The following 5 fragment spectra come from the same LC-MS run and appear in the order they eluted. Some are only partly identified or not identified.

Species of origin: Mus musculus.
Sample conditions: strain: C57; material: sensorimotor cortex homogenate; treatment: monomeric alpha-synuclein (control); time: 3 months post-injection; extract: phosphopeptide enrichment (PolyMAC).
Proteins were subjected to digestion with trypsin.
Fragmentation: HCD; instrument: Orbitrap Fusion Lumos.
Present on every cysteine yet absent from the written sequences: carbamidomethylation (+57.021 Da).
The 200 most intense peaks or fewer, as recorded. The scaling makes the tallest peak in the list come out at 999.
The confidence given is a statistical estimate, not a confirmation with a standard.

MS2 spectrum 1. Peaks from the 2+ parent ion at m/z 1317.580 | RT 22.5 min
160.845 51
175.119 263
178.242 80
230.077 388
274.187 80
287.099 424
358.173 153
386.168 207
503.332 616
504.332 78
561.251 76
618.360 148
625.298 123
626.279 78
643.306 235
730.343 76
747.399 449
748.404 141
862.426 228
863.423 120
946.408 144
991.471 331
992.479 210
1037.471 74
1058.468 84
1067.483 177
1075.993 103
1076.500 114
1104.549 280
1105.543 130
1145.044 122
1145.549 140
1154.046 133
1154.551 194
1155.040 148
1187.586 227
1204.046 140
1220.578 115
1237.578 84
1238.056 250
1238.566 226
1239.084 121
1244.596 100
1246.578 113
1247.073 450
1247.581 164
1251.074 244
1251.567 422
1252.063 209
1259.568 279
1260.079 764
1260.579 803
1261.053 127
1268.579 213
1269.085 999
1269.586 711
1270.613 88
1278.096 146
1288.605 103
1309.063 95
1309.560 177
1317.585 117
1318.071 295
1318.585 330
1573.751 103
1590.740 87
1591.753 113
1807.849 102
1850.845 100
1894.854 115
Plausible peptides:
  NDGVKESSESTNTT(+79.97)IEDEDTKVR (confidence 55%)
  NDGVKESSES(+79.97)TNTTIEDEDTKVR (confidence 15%)
  NDGVKESSESTNT(+79.97)TIEDEDTKVR (confidence 10%)
  NDGVKESSEST(+79.97)NTTIEDEDTKVR (confidence 10%)
Matched peaks for the leading candidate:
y1: 175.119
y2: 274.187
y4: 503.332
y5: 618.360
y6: 747.399
y7: 862.426
y8: 991.471
y9: 1104.549
b2: 230.077
b3: 287.099
b4: 386.168
b6: 643.306
b7: 730.343
b9: 946.408
y10-H3PO4: 1187.586
y21-H3PO4 2+: 1154.046
b6-H2O: 625.298
b6-NH3: 626.279
a4: 358.173
p-H3PO4 2+: 1268.579
p-NH3 2+: 1309.063
y4 M+1: 504.332
y6 M+1: 748.404
y7 M+1: 863.423
y8 M+1: 992.479
y9 M+1: 1105.543
y21-H3PO4 2+ M+1: 1154.551
p-NH3 2+ M+1: 1309.560

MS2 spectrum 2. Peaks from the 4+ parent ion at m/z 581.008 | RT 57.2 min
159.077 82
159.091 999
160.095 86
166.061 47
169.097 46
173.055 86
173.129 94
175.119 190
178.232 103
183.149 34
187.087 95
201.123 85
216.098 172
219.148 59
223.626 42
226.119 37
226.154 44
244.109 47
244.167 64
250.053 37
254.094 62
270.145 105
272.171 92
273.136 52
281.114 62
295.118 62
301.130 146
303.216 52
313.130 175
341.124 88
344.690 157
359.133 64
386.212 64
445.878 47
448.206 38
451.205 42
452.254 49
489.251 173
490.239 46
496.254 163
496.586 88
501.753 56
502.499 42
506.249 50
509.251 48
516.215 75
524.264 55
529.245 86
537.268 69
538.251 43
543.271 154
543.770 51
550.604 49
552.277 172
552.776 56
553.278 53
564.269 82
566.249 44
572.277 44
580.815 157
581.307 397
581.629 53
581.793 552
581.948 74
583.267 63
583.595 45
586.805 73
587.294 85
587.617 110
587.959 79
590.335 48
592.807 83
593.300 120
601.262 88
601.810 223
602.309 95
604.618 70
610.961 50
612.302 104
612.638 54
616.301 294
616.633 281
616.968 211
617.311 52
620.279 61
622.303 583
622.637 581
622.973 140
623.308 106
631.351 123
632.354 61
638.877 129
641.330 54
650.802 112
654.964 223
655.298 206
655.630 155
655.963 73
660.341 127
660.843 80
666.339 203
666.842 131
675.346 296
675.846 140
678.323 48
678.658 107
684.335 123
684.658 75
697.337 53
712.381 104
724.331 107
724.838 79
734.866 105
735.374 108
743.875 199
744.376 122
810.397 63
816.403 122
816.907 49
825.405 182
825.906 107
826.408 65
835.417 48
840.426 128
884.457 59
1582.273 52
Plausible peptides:
  DGWSQYHFVAS(+79.97)SSTIERDR (confidence 35%)
  DGWSQYHFVASSST(+79.97)IERDR (confidence 25%)
  DGWSQYHFVASS(+79.97)STIERDR (confidence 25%)
  DGWSQYHFVASSS(+79.97)TIERDR (confidence 15%)
Matched peaks for the leading candidate:
y1: 175.119
y3 2+: 223.626
y5 2+: 344.690
y10 2+: 601.262
y11 2+: 650.802
y12 2+: 724.331
y14 3+: 583.267
y16 3+: 654.964
b2: 173.055
b3: 359.133
y6-H2O 2+: 386.212
y10-H3PO4 2+: 552.277
y11-H3PO4 2+: 601.810
y12-H3PO4 2+: 675.346
y13-H3PO4 2+: 743.875
y14-H3PO4 2+: 825.405
b3-H2O: 341.124
Imm-W: 159.091
Imm-W M+1: 160.095
y10-H3PO4 2+ M+1: 552.776
y10-H3PO4 2+ M+2: 553.278
y11-H3PO4 2+ M+1: 602.309
y16 3+ M+1: 655.298
y16 3+ M+2: 655.630
y16 3+ M+3: 655.963
y12-H3PO4 2+ M+1: 675.846
y12 2+ M+1: 724.838
y13-H3PO4 2+ M+1: 744.376
y14-H3PO4 2+ M+1: 825.906
y14-H3PO4 2+ M+2: 826.408

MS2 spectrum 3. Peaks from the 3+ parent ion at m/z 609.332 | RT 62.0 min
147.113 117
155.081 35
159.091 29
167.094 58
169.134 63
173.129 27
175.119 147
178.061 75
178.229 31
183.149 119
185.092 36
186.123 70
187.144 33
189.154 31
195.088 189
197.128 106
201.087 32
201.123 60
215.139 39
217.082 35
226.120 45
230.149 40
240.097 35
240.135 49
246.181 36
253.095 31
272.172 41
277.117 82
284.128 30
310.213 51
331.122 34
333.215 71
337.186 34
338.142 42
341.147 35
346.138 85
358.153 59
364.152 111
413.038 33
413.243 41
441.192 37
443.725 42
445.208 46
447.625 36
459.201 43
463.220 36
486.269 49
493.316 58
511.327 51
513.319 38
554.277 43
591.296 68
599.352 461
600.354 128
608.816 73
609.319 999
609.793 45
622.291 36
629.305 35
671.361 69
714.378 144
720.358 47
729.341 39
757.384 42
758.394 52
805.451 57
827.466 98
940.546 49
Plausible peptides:
  GHYTIGKEIIDPVLDR (confidence 99%)
Matched peaks:
y1: 175.119
y5: 599.352
y6: 714.378
y7: 827.466
y8: 940.546
b2: 195.088
b3: 358.153
b4: 459.201
b6: 629.305
b8 2+: 443.725
b4-H2O: 441.192
b5-H2O: 554.277
a2: 167.094
internal-PVL: 310.213
y5 M+1: 600.354

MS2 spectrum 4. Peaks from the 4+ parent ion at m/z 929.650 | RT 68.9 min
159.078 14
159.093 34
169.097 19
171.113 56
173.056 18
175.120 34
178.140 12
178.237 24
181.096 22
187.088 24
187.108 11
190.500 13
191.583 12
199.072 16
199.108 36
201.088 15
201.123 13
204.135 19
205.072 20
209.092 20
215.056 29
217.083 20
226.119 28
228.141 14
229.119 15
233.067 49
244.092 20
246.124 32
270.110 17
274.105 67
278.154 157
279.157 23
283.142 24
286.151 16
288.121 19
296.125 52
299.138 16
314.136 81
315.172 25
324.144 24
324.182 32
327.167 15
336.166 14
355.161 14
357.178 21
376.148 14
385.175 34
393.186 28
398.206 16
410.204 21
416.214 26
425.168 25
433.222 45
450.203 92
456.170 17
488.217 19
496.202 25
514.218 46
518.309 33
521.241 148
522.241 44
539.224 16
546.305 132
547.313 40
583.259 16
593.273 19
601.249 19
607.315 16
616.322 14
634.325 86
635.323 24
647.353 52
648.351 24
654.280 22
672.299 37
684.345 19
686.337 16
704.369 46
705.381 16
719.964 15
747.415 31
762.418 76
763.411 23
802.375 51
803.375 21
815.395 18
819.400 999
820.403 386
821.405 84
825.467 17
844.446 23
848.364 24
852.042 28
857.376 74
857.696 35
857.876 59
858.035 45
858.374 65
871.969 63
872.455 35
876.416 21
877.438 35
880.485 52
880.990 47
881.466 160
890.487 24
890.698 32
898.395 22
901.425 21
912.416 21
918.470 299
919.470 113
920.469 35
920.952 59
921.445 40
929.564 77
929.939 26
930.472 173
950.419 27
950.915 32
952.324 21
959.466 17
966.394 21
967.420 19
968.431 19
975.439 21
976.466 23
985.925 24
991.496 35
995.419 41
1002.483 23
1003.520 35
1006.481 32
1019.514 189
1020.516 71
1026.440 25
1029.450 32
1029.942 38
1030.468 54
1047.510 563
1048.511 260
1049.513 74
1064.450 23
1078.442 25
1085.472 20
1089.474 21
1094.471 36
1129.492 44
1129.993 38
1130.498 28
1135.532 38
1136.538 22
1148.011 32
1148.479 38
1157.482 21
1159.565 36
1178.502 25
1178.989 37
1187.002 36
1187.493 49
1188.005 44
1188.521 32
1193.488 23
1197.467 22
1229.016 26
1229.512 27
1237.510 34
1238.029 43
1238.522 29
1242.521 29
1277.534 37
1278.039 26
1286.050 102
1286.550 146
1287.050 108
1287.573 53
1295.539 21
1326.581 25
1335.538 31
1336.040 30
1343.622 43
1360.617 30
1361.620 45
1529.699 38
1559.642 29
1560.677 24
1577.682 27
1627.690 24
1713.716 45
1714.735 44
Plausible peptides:
  REFITGDVEPTDAESAWHS(+79.97)ENEEEDKLAGDMK (confidence 98%)
Matched peaks:
y2: 278.154
y3: 393.186
y4: 450.203
y5: 521.241
y6: 634.325
y7: 762.418
y8: 877.438
y9: 1006.481
y9 3+: 336.166
y10: 1135.532
y18 2+: 1078.442
y25 3+: 966.394
b2: 286.151
b3: 433.222
b4: 546.305
b5: 647.353
b5 2+: 324.182
b6: 704.369
b7: 819.400
b7 2+: 410.204
b8: 918.470
b9: 1047.510
b28 3+: 1089.474
y6-H2O: 616.322
y15-H3PO4 2+: 857.376
y16-H3PO4 2+: 950.419
y17-H3PO4 2+: 985.925
y18-H3PO4 2+: 1029.450
y20-H3PO4 2+: 1129.492
y21-H3PO4 2+: 1187.002
y23-H3PO4 2+: 1286.050
b5-H2O 2+: 315.172
b7-NH3: 802.375
b12-NH3: 1343.622
a4: 518.309
a9: 1019.514
internal-TG: 159.078
internal-PT-CO: 171.113
internal-GD: 173.056
internal-PT-H2O: 181.096
internal-TD-H2O: 199.072
internal-PT: 199.108
internal-AE: 201.088
internal-VE-CO: 201.123
internal-TD: 217.083
internal-VE: 229.119
internal-EN: 244.092
internal-TDA-H2O: 270.110
internal-TGD: 274.105
internal-TDA: 288.121
internal-PTD-H2O: 296.125
internal-PTD: 314.136
internal-WH: 324.144
internal-LAGD: 357.178
internal-PTDA: 385.175
internal-PTDAE: 514.218
internal-PTDAES: 601.249
Imm-W: 159.093
y2 M+1: 279.157
y5 M+1: 522.241
b4 M+1: 547.313
y6 M+1: 635.323
b5 M+1: 648.351
b7-NH3 M+1: 803.375
b7 M+1: 820.403
b7 M+2: 821.405
y15-H3PO4 2+ M+1: 857.876
y15-H3PO4 2+ M+2: 858.374
b8 M+1: 919.470
b8 M+2: 920.469
y16-H3PO4 2+ M+1: 950.915
a9 M+1: 1020.516
b9 M+1: 1048.511
b9 M+2: 1049.513
y20-H3PO4 2+ M+1: 1129.993
y20-H3PO4 2+ M+2: 1130.498
y10 M+1: 1136.538
y21-H3PO4 2+ M+1: 1187.493
y21-H3PO4 2+ M+2: 1188.005
y23-H3PO4 2+ M+1: 1286.550
y23-H3PO4 2+ M+2: 1287.050

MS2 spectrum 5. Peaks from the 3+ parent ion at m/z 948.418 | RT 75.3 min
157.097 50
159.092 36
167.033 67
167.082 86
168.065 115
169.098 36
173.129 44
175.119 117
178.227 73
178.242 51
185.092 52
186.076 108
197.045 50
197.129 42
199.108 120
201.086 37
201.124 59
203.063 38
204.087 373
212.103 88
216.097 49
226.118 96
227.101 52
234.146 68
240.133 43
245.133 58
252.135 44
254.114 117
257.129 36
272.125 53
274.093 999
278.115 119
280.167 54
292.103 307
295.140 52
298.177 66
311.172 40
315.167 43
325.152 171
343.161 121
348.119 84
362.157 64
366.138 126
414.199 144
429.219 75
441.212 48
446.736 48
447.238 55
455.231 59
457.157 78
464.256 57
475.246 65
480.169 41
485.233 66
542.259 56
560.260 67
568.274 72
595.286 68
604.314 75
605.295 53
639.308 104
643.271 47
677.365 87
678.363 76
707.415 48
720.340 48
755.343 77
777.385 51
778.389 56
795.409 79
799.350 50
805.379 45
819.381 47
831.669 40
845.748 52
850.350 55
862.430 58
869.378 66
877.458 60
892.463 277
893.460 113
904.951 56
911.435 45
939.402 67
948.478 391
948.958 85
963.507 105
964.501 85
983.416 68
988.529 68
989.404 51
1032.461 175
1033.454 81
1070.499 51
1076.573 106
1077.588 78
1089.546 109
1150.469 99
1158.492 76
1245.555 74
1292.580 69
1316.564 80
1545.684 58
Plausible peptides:
  (+42.01)-AASAAATAAASAATAASAASGS(+79.97)PGSGEGSAGGEK (confidence 75%)
  (+42.01)-AASAAATAAASAATAASAAS(+79.97)GSPGSGEGSAGGEK (confidence 10%)
Matched peaks for the leading candidate:
y7: 605.295
y12: 1032.461
b2: 185.092
b3: 272.125
b4: 343.161
b5: 414.199
b6: 485.233
y3-H2O: 315.167
y16-H3PO4: 1316.564
y19-H3PO4: 1545.684
b2-H2O: 167.082
b3-H2O: 254.114
b4-H2O: 325.152
b7-H2O: 568.274
b8-H2O: 639.308
a2: 157.097